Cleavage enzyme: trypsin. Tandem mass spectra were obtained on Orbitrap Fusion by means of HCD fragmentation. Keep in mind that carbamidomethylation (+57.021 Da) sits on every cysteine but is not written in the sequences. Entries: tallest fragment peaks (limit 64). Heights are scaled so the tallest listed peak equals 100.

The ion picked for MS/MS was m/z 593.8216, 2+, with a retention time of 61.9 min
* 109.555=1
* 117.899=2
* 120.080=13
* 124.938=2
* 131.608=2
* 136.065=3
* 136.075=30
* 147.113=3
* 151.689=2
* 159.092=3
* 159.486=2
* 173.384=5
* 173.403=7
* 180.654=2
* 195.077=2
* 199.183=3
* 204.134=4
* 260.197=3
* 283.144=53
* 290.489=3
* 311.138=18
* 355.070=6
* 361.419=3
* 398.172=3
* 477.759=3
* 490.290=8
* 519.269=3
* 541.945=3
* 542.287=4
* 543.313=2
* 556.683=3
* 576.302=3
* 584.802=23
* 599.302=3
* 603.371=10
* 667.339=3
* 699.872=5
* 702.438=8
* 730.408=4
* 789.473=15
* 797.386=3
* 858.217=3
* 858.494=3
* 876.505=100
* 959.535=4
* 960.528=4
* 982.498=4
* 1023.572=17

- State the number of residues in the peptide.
  Number of residues: 10.

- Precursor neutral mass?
  1185.629 Da, where the mass equals 2 times (m/z − 1.00728).

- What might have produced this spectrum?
  - YFSSVITELK - firm

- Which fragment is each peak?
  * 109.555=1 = n/a
* 117.899=2 = n/a
* 120.080=13 = immonium F
* 124.938=2 = n/a
* 131.608=2 = n/a
* 136.065=3 = n/a
* 136.075=30 = immonium Y
* 147.113=3 = y(1)
* 151.689=2 = n/a
* 159.092=3 = n/a
* 159.486=2 = n/a
* 173.384=5 = n/a
* 173.403=7 = n/a
* 180.654=2 = n/a
* 195.077=2 = n/a
* 199.183=3 = n/a
* 204.134=4 = n/a
* 260.197=3 = y(2)
* 283.144=53 = a(2)
* 290.489=3 = n/a
* 311.138=18 = b(2)
* 355.070=6 = n/a
* 361.419=3 = n/a
* 398.172=3 = b(3)
* 477.759=3 = n/a
* 490.290=8 = y(4)
* 519.269=3 = n/a
* 541.945=3 = n/a
* 542.287=4 = n/a
* 543.313=2 = n/a
* 556.683=3 = n/a
* 576.302=3 = n/a
* 584.802=23 = n/a
* 599.302=3 = n/a
* 603.371=10 = y(5)
* 667.339=3 = n/a
* 699.872=5 = n/a
* 702.438=8 = y(6)
* 730.408=4 = n/a
* 789.473=15 = y(7)
* 797.386=3 = n/a
* 858.217=3 = n/a
* 858.494=3 = y(8)-H2O
* 876.505=100 = y(8)
* 959.535=4 = n/a
* 960.528=4 = n/a
* 982.498=4 = n/a
* 1023.572=17 = y(9)